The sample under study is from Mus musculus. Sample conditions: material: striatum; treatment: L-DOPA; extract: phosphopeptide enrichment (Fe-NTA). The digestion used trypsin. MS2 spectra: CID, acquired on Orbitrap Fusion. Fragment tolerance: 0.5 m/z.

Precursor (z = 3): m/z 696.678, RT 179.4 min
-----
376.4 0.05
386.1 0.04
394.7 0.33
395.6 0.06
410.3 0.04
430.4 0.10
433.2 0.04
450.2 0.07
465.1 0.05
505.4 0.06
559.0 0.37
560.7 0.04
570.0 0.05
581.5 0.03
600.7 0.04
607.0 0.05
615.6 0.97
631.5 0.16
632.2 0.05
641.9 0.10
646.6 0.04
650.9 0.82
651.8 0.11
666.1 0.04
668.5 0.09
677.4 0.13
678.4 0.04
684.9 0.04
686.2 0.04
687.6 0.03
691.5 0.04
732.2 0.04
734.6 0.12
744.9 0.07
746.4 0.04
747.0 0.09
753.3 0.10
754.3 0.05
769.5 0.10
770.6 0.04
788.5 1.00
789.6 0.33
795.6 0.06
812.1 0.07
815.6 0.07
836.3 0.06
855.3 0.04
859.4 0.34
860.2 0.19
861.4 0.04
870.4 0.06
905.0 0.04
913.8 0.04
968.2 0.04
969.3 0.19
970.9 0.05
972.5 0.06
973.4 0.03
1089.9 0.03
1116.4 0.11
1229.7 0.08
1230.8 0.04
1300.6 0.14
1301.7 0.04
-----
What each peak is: {"y4": 450.2, "y7": 788.5, "y7^2": 394.7, "y8": 859.4, "y8^2": 430.4, "y9": 972.5, "y12^2": 668.5, "b4": 753.3, "b6": 969.3, "b7": 1116.4, "b7^2": 559.0, "b8": 1229.7, "b8^2": 615.6, "b9": 1300.6, "b9^2": 650.9, "b13^2": 870.4, "b5-H2O": 836.3, "b9-H2O^2": 641.9, "b11-H2O^2": 747.0, "b4 M+1": 754.3, "y7 M+1": 789.6, "y8 M+1": 860.2, "y9 M+1": 973.4, "b8 M+1": 1230.8, "b9 M+1": 1301.7}
First choice: [+229.1629]-S[+79.9663]QEVTDFLAPLQTSSR, 80%; alternatively [+229.1629]-SQEVT[+79.9663]DFLAPLQTSSR, 10%
Positional isomers that this scan does not fully resolve.
From protein: Protein piccolo (Pclo, Q9QYX7)
Protein positions: 4016-4031
Protein's organism: Mus musculus